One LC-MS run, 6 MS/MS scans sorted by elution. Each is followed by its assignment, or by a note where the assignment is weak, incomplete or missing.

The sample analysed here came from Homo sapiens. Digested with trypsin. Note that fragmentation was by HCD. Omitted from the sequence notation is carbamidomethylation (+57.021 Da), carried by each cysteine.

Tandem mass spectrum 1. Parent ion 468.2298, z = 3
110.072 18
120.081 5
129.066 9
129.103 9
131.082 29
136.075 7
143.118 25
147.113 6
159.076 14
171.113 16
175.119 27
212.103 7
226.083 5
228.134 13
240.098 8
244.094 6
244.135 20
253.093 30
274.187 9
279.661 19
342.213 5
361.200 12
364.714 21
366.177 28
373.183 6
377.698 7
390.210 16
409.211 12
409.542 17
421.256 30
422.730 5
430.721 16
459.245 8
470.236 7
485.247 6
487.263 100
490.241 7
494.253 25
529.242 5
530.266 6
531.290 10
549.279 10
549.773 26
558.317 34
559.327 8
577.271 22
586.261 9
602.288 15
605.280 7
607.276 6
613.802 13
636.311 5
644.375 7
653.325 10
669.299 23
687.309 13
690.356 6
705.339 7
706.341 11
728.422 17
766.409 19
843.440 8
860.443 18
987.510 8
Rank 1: SAQ[Deamidated]QGSDGLHFVR
Reliability: possible, 50%
Alternatives: SAQQ[Deamidated]GSDGLHFVR (possible, 45%)
Observed mass: 1401.668 Da
Peak labels for the first candidate:
mz,ion
110.07,Imm-H
120.08,Imm-F
131.08,a2
159.08,b2
175.12,y1
274.19,y2
279.66,y4++
364.71,y6++
421.26,y3
485.25,y9-H2O++
494.25,y9++
549.28,y10-H2O++
549.77,y10-NH3++
558.32,y4
613.80,y11-H2O++
728.42,y6
843.44,y7
987.51,y9
Likely co-fragmented peptide: DHLYGTLDPNTR [z=3] - b2 253.09, b3 366.18, y3 390.21, y4 487.26, b4 529.24, b5 586.26, y5 602.29, b6 687.31

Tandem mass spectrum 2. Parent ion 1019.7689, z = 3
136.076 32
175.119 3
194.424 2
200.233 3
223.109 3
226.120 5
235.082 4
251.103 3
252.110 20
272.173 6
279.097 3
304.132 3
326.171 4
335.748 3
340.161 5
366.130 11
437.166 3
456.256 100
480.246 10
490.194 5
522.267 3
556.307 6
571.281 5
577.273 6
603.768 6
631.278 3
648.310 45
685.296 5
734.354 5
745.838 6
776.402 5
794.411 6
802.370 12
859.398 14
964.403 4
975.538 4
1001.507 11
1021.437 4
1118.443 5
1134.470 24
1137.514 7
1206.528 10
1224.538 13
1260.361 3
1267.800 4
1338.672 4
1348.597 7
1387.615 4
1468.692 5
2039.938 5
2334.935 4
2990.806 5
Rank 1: NHPDLAPNYDSYASYDVNGN[Deamidated]DYDPSPR
Reliability: likely, 65%
Alternatives: NHPDLAPNYDSYASYDVNGNDYDPSPR at M+1 (unlikely, 35%)
Observed mass: 3056.285 Da
Peak labels for the first candidate:
mz,ion
136.08,Imm-Y
175.12,y1
223.11,int(SY-CO)
235.08,b2-NH3
251.10,int(SY)
252.11,b2
272.17,y2
279.10,int(YD)
326.17,int(PDL)
366.13,int(YDS)
437.17,int(DSYA)
456.26,y4
490.19,int(PNYD)
571.28,y5
577.27,b5
603.77,b11-H2O++
631.28,b6-NH3
648.31,b6
685.30,b12-H2O++
734.35,y6
859.40,b8
964.40,y8
1021.44,y9
1118.44,y10-NH3
1137.51,b10
1206.53,b11-H2O
1224.54,b11
1387.62,b12

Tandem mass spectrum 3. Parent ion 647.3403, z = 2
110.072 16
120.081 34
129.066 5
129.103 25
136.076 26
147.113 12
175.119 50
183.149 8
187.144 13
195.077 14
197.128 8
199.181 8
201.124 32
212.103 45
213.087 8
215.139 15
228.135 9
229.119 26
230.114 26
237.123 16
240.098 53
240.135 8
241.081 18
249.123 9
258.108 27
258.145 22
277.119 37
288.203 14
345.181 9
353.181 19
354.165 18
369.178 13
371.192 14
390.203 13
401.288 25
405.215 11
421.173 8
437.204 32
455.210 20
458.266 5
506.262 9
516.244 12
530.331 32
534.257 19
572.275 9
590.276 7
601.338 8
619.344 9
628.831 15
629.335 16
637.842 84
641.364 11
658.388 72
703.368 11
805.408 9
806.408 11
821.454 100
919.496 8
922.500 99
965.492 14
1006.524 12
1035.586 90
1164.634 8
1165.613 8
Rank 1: QELTYQELLR at M+1
Reliability: probable, 90%
Alternatives: none
Monoisotopic mass: 1291.6772 Da | Bond coverage: 9 of 9 | Observed mass: 1292.666 Da (M+1 peak)
Peak labels:
mz,ion
136.08,Imm-Y
175.12,y1
187.14,int(LT-CO)
197.13,int(LT-H2O)
215.14,int(LT)
230.11,a2
240.10,b2-H2O
241.08,b2-NH3
258.11,b2
288.20,y2
353.18,b3-H2O
354.17,b3-NH3
371.19,b3
401.29,y3
421.17,int(YQE)
455.21,b4-NH3
506.26,int(LTYQ)
530.33,y4
534.26,int(YQEL)
637.84,parent-H2O++
641.36,y5-NH3
658.39,y5
821.45,y6
922.50,y7
1035.59,y8
1164.63,y9

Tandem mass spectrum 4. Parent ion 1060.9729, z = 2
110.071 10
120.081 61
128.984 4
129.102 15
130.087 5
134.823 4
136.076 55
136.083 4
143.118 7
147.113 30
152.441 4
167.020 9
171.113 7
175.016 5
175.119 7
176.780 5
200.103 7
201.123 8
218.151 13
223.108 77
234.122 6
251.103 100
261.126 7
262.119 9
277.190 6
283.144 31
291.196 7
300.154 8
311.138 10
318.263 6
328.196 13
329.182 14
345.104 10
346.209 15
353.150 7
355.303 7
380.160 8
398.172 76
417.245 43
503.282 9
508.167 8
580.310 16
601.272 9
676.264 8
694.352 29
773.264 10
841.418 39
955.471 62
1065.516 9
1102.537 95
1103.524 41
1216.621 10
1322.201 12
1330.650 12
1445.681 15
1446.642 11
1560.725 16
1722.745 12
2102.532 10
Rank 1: SYFYN[Deamidated]DDIFNFNYAQAK
Reliability: likely, 80%
Alternatives: SYFYNDDIFNFNYAQAK at M+1 (unlikely, 10%)
Observed mass: 2119.931 Da
Peak labels for the first candidate:
mz,ion
120.08,Imm-F
129.10,y1-H2O
130.09,y1-NH3
136.08,Imm-Y
147.11,y1
200.10,int(AQ)
201.12,y2-NH3
218.15,y2
223.11,a2
234.12,int(FN-CO)
251.10,b2
262.12,int(FN)
283.14,int(YF-CO)
311.14,int(YF)
328.20,y3-H2O
329.18,y3-NH3
346.21,y3
380.16,b3-H2O
398.17,b3
417.25,y4
580.31,y5
676.26,b5
694.35,y6
841.42,y7
955.47,y8
1102.54,y9
1330.65,y11
1445.68,y12

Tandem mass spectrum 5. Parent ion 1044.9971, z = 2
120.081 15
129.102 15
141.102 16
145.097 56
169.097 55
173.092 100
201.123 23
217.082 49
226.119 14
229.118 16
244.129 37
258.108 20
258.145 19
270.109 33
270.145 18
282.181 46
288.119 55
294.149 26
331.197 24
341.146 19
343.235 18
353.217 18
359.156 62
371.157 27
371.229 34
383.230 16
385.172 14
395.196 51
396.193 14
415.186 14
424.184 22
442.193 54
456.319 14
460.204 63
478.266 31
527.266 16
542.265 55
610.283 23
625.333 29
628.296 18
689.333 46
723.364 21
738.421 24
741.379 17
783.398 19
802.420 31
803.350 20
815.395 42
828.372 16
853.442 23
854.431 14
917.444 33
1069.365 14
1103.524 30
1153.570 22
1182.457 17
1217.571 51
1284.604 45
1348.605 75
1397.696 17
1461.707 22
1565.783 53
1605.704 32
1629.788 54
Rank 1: TAADTPAIMNWDLFFTM[Oxidation]K
Reliability: confident, 99%
Alternatives: none
Monoisotopic mass: 2087.9696 Da | Bond coverage: 14 of 17 | Observed mass: 2087.980 Da
Peak labels:
mz,ion
120.08,Imm-F
129.10,y1-H2O
141.10,int(PA-CO)
145.10,a2
169.10,int(PA)
173.09,b2
201.12,int(DL-CO)
217.08,int(DT)
226.12,b3-H2O
229.12,int(DL)
244.13,b3
258.11,int(AAD)
270.11,int(ADT-H2O)
270.15,int(TPA)
282.18,int(PAI)
288.12,int(ADT)
294.15,y2
331.20,y3-CH4SO
341.15,b4-H2O
359.16,b4
383.23,int(TPAI)
385.17,int(ADTP)
395.20,y3
396.19,int(FFT)
442.19,b5-H2O
460.20,b5
478.27,y4-CH4SO
527.27,int(PAIMN)
542.27,y4
610.28,b7-H2O
625.33,y5-CH4SO
628.30,b7
689.33,y5
723.36,b8-H2O
738.42,y6-CH4SO
741.38,b8
783.40,y13-CH4SO++
802.42,y6
815.40,y13++
853.44,y7-CH4SO
917.44,y7
1103.52,y8
1153.57,y9-CH4SO
1217.57,y9
1284.60,y10-CH4SO
1348.61,y10
1397.70,y11-CH4SO
1565.78,y13-CH4SO
1629.79,y13

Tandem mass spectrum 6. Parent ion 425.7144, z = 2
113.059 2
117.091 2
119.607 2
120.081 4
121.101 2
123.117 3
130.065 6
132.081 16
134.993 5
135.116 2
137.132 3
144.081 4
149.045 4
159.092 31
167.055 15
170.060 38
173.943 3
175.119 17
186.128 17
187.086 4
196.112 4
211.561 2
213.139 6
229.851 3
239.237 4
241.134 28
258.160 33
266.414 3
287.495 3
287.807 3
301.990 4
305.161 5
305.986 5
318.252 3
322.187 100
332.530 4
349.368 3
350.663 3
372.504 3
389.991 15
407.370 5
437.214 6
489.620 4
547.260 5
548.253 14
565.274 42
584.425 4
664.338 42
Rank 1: WVQDFR
Reliability: confident, 99%
Alternatives: none
Monoisotopic mass: 849.4133 Da | Bond coverage: 5 of 5 | Observed mass: 849.414 Da
Peak labels:
mz,ion
120.08,Imm-F
159.09,Imm-W
175.12,y1
258.16,a2
305.16,y2-NH3
322.19,y2
437.21,y3
547.26,y4-H2O
548.25,y4-NH3
565.27,y4
664.34,y5